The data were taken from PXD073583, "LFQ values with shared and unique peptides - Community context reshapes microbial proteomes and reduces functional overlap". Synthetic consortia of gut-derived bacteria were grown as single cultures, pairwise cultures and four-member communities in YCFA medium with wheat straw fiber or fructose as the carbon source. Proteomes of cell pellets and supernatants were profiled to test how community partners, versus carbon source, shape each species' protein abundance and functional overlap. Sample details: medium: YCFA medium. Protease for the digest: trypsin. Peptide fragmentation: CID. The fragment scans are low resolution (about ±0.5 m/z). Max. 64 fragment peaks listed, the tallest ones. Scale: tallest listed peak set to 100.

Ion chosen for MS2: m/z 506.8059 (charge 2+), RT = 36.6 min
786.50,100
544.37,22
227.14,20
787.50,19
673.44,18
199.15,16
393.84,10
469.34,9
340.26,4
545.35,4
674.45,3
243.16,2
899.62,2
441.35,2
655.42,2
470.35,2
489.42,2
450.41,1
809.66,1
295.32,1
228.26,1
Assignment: IIIEPSGVGK [confident, 99%]
Modifications: none; Theoretical neutral mass: 1011.5964 Da; Mass error: +0.8 ppm; Explained intensity: 95%; Bond coverage: 4 of 9; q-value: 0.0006; Observed mass: 1011.597 Da; Order taken from the database: P5-K10
What each peak is:
| m/z | ion |
|---|---|
| 786.50 | y8 |
| 544.37 | y6 |
| 227.14 | b2 |
| 787.50 | y8 M+1 |
| 673.44 | y7 |
| 199.15 | a2 |
| 393.84 | y8^2 |
| 469.34 | b4 |
| 340.26 | b3 |
| 545.35 | y6 M+1 |
| 674.45 | y7 M+1 |
| 899.62 | y9 |
| 655.42 | y7-H2O |
| 470.35 | b4 M+1 |